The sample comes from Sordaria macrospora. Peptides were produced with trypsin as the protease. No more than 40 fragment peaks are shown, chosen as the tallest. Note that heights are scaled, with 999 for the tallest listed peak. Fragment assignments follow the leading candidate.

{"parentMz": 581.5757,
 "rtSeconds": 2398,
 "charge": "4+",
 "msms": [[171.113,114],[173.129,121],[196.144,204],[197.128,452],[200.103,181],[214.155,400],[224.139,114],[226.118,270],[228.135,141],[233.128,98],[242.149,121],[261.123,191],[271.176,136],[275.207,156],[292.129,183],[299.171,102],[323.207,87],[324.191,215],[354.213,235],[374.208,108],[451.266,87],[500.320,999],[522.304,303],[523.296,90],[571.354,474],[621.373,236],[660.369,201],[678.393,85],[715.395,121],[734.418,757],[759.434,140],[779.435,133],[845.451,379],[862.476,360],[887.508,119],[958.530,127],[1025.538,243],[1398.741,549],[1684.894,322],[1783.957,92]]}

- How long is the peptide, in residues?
  It has 21 residues.

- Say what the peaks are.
  y2 = 275.21; y4 = 500.32; y5 = 571.35; y6 = 734.42; y7 = 862.48; y8 = 1025.54; y11 = 1398.74; y14 = 1684.89; y15 = 1783.96; b2 = 242.15; y7-NH3 = 845.45; b2-H2O = 224.14; b3-H2O = 323.21; b3-NH3 = 324.19; b5-H2O = 451.27; b6-H2O = 522.30; b7-H2O = 621.37; b8-H2O = 678.39; b9-H2O = 779.44; a2 = 214.16; internal VA = 171.11; internal AGA = 200.10; internal PQ = 226.12; internal VAG = 228.14; internal PY-CO = 233.13; internal PY = 261.12; internal YQ = 292.13; internal VAGA = 299.17; internal PQK = 354.21; internal PYI = 374.21

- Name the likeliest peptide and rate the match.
  QIVAGAVGTKPYIYQYAPQKK
Match confidence: 99%

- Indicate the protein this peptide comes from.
  Survival factor 1 (SMACR_01812, A0A8S9A091), residues 333 to 353.